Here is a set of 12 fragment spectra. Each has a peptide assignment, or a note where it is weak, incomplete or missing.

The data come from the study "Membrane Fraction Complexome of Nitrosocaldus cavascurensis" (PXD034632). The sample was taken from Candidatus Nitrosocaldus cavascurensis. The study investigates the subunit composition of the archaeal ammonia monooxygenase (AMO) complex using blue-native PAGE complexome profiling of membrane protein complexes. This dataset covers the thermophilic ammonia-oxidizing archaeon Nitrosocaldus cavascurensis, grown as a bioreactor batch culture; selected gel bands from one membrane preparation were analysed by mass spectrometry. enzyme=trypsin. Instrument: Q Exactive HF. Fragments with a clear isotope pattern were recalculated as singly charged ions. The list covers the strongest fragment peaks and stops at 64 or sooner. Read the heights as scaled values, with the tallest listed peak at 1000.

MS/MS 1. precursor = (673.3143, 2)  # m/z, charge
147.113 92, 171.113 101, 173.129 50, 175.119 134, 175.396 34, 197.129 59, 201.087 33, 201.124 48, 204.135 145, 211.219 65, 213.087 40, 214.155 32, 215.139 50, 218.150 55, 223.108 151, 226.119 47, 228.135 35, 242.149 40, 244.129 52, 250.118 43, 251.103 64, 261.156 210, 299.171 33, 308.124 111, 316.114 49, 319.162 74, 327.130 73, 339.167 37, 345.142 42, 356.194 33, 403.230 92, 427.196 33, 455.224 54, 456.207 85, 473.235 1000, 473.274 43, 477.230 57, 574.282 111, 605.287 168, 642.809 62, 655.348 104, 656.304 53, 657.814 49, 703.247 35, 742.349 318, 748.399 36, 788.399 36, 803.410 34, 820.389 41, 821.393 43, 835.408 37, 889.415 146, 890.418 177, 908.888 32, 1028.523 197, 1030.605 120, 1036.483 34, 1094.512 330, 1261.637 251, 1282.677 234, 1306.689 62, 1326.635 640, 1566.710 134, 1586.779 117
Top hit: SYGFFHSDVER with an M+2 precursor
Probability correct: 0.90
Mods: none; Organism: Candidatus Nitrosocaldus; Neutral mass: 1344.614 Da (M+2 peak); Order not shown by the fragments: S1-Y2, S7-D8, V9-E10
What each peak is: 175.12: y1, 223.11: a2, 251.10: b2, 308.12: b3, 403.23: y3, 605.29: y5, 742.35: y6, 889.42: y7, 890.42: y7 isotope, 1036.48: y8

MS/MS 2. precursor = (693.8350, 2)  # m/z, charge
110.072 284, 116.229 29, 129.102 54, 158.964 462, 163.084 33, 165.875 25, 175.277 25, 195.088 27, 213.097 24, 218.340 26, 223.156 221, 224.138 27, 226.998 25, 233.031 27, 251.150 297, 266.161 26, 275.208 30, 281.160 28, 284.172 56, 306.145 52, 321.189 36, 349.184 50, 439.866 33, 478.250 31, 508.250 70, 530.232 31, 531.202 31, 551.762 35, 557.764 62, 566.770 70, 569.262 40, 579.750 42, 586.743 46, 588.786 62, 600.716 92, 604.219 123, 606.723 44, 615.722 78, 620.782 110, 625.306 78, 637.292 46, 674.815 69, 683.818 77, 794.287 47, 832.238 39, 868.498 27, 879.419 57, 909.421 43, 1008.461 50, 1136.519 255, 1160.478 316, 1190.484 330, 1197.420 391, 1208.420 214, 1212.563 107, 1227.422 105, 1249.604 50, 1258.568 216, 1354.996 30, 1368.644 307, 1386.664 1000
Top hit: HLQELEHHGHK plus a sodium ion in place of a proton (+21.982 Da), site not determined
Probability correct: 0.90
Organism: Candidatus Nitrosocaldus; Neutral mass: 1385.655 Da
What each peak is: 110.07: immonium H, 129.10: y1-H2O, 223.16: a2, 251.15: b2, 266.16: y2-H2O, 284.17: y2, 478.25: y4, 508.25: b4, 620.78: b10 2+, 625.31: y10 2+, 879.42: y7, 909.42: b7, 1008.46: y8, 1136.52: y9, 1249.60: y10, 1386.66: p

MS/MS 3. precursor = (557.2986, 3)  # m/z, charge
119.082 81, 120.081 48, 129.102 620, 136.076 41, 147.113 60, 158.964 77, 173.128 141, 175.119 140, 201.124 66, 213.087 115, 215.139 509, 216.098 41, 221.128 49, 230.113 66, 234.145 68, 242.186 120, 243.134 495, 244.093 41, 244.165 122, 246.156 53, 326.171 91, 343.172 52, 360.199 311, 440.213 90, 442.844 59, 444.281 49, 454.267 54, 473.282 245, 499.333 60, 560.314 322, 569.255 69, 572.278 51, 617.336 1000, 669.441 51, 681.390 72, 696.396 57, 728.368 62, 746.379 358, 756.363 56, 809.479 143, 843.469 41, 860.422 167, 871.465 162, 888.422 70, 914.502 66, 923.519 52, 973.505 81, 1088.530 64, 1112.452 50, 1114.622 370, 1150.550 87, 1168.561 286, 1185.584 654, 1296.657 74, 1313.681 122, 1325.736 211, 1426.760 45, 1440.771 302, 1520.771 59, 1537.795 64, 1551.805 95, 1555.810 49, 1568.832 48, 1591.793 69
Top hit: LELKPDLNEGSINAR with an M+1 precursor
Probability correct: 0.90
Mods: none; Organism: Candidatus Nitrosocaldus; Neutral mass: 1668.874 Da (M+1 peak); Order not shown by the fragments: none
What each peak is: 173.13: SI-CO internal, 175.12: y1, 201.12: SI internal, 213.09: PD internal, 215.14: a2, 216.10: NE-CO internal, 234.15: b4-NH3 2+, 242.19: LK internal, 243.13: b2, 244.09: NE internal, 246.16: y2, 326.17: PDL internal, 343.17: y3-NH3, 360.20: y3, 440.21: PDLN internal, 454.27: LKPD internal, 473.28: y4, 560.31: y5, 569.26: PDLNE internal, 617.34: y6, 696.40: b6, 728.37: y7-H2O, 746.38: y7, 809.48: b7, 860.42: y8, 923.52: b8, 973.51: y9, 1088.53: y10, 1168.56: y11-NH3, 1185.58: y11, 1296.66: y12-NH3, 1313.68: y12, 1426.76: y13, 1537.80: y14-H2O, 1555.81: y14

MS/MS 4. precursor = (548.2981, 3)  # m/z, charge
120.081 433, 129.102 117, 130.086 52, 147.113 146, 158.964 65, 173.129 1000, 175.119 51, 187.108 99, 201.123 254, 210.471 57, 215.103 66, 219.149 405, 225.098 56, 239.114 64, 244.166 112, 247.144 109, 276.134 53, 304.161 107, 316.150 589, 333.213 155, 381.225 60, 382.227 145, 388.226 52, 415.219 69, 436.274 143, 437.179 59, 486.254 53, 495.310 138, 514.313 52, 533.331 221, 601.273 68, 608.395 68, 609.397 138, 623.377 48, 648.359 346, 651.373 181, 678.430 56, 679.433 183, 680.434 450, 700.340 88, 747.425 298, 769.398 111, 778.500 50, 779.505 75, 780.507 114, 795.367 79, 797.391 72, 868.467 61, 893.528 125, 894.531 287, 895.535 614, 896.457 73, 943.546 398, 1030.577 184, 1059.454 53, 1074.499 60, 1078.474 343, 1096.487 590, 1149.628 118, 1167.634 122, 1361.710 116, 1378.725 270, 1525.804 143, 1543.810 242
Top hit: VDGKYYGIAISTLN(deam)K
Probability correct: 0.25
Not ruled out: anything else (0.75)
Neutral mass: 1641.872 Da
What each peak is: 129.10: y1-H2O, 130.09: y1-NH3, 147.11: y1, 187.11: a2, 215.10: b2, 747.43: y7, 896.46: b8, 1525.80: y14-H2O, 1543.81: y14

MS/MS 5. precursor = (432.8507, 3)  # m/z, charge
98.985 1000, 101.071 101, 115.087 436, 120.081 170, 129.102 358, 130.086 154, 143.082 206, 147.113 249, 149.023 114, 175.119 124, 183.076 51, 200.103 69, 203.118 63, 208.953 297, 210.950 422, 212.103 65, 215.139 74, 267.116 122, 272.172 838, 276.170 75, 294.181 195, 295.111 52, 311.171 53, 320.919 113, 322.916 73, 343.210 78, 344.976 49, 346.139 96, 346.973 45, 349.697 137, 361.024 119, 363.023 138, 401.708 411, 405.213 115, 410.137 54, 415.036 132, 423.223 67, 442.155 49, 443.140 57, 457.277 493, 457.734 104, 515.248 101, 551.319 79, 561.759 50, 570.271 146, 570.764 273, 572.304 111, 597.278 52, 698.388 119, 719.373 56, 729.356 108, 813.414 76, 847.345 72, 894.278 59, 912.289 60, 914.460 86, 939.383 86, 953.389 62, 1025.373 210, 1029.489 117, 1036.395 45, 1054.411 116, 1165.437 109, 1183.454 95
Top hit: IEDSALNEDPR, carrying a calcium ion in place of two protons (+37.947 Da) at an undetermined site
Probability correct: 0.90
Organism: Candidatus Nitrosocaldus; Neutral mass: 1295.530 Da
What each peak is: 175.12: y1, 215.14: a2, 272.17: y2, 939.38: y8, 1025.37: b9, 1036.40: y9-H2O, 1054.41: y9, 1165.44: y10-H2O, 1183.45: y10

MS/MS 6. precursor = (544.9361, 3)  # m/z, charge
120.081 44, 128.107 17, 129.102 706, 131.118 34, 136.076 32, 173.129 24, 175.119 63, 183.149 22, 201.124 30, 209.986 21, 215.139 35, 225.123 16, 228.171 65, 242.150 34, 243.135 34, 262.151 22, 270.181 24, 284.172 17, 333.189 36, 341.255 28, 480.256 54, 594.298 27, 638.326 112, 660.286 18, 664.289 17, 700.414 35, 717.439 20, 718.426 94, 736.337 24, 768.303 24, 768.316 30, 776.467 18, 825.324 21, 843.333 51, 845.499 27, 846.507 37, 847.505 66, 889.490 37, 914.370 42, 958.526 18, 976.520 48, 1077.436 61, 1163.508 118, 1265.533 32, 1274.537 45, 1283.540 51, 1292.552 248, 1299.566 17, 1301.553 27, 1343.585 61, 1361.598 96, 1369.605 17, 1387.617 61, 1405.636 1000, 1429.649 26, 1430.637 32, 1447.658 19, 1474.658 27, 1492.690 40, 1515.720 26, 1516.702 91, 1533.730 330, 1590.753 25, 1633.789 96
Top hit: VKIEYAGPDGTFGTR, carrying a sodium ion in place of a proton (+21.982 Da) at an undetermined site
Probability correct: 0.90
Organism: Candidatus Nitrosocaldus; Neutral mass: 1631.786 Da
What each peak is: 120.08: immonium F, 136.08: immonium Y, 175.12: y1, 215.14: IE-CO internal, 225.12: IE-H2O internal, 228.17: b2, 243.14: IE internal, 333.19: y3, 341.26: b3, 480.26: y4, 638.33: y6, 1163.51: y11, 1274.54: y12-H2O, 1292.55: y12, 1387.62: y13-H2O, 1405.64: y13, 1515.72: y14-H2O, 1516.70: y14-NH3, 1533.73: y14

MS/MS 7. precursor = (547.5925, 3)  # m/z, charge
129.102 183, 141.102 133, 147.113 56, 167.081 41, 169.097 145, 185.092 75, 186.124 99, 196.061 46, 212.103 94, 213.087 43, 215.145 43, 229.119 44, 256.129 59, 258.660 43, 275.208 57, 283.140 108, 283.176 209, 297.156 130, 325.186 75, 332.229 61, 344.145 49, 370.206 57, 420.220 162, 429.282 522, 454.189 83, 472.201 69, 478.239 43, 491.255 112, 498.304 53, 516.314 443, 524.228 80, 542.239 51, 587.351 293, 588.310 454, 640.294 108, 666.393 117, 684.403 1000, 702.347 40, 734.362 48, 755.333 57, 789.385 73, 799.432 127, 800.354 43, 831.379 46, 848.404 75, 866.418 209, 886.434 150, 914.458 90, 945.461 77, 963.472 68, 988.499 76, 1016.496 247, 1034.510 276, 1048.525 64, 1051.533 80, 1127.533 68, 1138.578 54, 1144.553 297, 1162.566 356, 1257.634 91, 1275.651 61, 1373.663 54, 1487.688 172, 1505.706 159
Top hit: AN(deam)NTAPNAPSNPATGSR
Probability correct: 0.45
Not ruled out: ANN(deam)TAPNAPSNPATGSR (0.25); ANNTAPN(deam)APSNPATGSR (0.20)
Same sequence; the site is what is uncertain.
Organism: Candidatus Nitrosocaldus; Neutral mass: 1639.756 Da
What each peak is, assuming the first: 420.22: y4, 491.26: y5, 588.31: y6, 702.35: y7, 755.33: b8, 789.39: y8, 886.43: y9

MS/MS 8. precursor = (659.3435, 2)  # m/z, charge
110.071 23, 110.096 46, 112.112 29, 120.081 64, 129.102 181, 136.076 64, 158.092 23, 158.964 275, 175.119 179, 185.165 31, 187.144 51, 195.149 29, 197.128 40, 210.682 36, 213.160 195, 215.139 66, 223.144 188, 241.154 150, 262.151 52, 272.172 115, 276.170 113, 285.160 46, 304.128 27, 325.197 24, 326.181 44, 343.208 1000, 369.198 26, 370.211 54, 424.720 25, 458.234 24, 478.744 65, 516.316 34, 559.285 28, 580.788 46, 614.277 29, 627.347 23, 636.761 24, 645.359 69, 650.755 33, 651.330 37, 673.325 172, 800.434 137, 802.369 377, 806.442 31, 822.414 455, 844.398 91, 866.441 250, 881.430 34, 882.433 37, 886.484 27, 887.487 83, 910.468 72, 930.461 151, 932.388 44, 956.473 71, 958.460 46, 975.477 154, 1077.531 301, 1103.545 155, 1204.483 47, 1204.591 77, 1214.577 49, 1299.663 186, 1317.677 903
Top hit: not identified
Neutral mass: 1316.672 Da

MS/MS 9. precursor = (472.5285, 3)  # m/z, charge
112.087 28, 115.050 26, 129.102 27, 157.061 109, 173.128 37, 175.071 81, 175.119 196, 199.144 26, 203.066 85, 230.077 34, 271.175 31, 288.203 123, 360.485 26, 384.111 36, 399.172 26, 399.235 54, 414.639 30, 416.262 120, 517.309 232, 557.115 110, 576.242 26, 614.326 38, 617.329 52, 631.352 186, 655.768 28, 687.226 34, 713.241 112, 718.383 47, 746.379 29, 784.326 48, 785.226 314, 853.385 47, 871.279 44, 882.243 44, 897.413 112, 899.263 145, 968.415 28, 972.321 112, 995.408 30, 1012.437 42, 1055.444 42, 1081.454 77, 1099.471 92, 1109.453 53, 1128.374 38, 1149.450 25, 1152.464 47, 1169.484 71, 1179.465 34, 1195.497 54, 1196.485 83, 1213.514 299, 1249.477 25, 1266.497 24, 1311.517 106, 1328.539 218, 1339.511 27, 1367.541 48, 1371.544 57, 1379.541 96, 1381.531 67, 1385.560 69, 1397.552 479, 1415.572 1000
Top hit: SDNSDLDNTQIR with a calcium ion in place of two protons (+37.947 Da); the site is not settled
Probability correct: 0.90
Organism: Candidatus Nitrosocaldus; Neutral mass: 1414.564 Da
What each peak is: 112.09: immonium R-NH3, 175.07: a2, 175.12: y1, 203.07: b2, 230.08: DN internal, 271.18: y2-NH3, 288.20: y2, 399.24: y3-NH3, 416.26: y3, 517.31: y4, 614.33: y5-NH3, 631.35: y5, 655.77: y11-H2O 2+, 784.33: y6, 785.23: b7, 871.28: a8, 882.24: b8-NH3, 897.41: y7, 899.26: b8, 995.41: y8-NH3, 1012.44: y8, 1081.45: y9-H2O, 1099.47: y9, 1128.37: b10, 1195.50: y10-H2O, 1196.49: y10-NH3, 1213.51: y10, 1311.52: y11-NH3, 1328.54: y11, 1415.57: p

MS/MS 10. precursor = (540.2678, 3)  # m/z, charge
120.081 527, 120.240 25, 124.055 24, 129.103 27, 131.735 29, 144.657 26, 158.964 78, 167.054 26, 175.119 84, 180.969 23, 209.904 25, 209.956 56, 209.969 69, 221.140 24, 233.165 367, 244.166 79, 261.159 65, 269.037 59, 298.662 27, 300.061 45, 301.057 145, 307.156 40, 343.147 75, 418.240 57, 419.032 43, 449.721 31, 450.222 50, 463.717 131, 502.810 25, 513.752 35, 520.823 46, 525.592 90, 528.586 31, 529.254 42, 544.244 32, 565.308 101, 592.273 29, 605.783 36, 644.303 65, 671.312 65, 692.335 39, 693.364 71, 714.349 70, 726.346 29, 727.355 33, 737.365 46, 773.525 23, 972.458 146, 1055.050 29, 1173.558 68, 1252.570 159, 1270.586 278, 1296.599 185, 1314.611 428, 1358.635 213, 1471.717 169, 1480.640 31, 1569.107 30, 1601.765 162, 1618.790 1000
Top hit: FIATVDLQQFATAR with a calcium ion in place of two protons (+37.947 Da); the site is not settled
Probability correct: 0.90
Organism: Candidatus Nitrosocaldus; Neutral mass: 1617.782 Da
What each peak is: 120.08: immonium F, 175.12: y1, 233.17: a2, 261.16: b2, 418.24: y4, 544.24: y9 2+, 565.31: y5, 644.30: y11 2+, 671.31: y12-NH3 2+, 693.36: y6, 727.36: y13-H2O 2+, 1358.64: y12, 1471.72: y13, 1618.79: p

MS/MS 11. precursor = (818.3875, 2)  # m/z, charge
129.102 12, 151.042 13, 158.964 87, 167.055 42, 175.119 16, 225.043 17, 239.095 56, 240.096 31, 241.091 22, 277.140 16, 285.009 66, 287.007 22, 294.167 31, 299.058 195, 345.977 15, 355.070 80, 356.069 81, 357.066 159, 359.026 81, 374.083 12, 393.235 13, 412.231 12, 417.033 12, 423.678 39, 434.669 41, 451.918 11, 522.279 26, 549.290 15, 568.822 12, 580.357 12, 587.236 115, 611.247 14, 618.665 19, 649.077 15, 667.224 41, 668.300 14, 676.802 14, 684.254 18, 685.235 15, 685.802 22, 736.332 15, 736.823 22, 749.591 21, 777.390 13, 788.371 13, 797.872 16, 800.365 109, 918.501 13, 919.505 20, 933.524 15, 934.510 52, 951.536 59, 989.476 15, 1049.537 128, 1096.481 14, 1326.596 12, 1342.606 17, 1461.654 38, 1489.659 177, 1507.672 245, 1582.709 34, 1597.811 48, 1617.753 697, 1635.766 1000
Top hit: HRVEVIAEDHAGHK with a calcium ion in place of two protons (+37.947 Da); the site is not settled
Probability correct: 0.40
Not ruled out: anything else (0.60)
Neutral mass: 1634.760 Da
What each peak is: 129.10: y1-H2O, 277.14: b2-NH3, 294.17: b2, 393.24: b3, 412.23: y4, 522.28: b4, 549.29: y5, 676.80: b12 2+, 684.25: y6-H2O, 685.24: y6-NH3, 736.33: b13-H2O 2+, 736.82: b13-NH3 2+, 934.51: b8, 1096.48: y10-H2O, 1342.61: y12, 1489.66: b13, 1635.77: p

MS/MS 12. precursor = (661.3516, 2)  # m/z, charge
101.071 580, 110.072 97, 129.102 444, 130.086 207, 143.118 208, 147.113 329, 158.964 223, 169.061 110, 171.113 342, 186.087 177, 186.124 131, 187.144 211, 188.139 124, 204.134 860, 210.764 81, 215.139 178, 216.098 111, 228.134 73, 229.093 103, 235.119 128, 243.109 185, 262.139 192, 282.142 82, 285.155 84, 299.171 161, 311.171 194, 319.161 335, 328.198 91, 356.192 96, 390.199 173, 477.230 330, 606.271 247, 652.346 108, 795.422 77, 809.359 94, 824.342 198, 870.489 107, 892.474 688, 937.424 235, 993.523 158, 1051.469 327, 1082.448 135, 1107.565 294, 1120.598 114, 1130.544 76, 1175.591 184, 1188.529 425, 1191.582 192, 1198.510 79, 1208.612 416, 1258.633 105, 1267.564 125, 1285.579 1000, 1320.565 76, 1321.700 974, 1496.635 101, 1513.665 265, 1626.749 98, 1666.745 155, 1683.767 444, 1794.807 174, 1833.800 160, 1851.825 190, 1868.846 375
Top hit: LTNTPPTLTVDK, carrying a sodium ion in place of a proton (+21.982 Da) at an undetermined site
Probability correct: 0.90
Organism: Candidatus Nitrosocaldus; Neutral mass: 1320.689 Da
What each peak is: 129.10: y1-H2O, 130.09: y1-NH3, 147.11: y1, 187.14: a2, 215.14: b2, 311.17: b3-H2O, 652.35: p-H2O 2+, 795.42: y7, 892.47: y8, 993.52: y9, 1107.57: y10, 1175.59: b11, 1191.58: y11-NH3, 1208.61: y11, 1321.70: p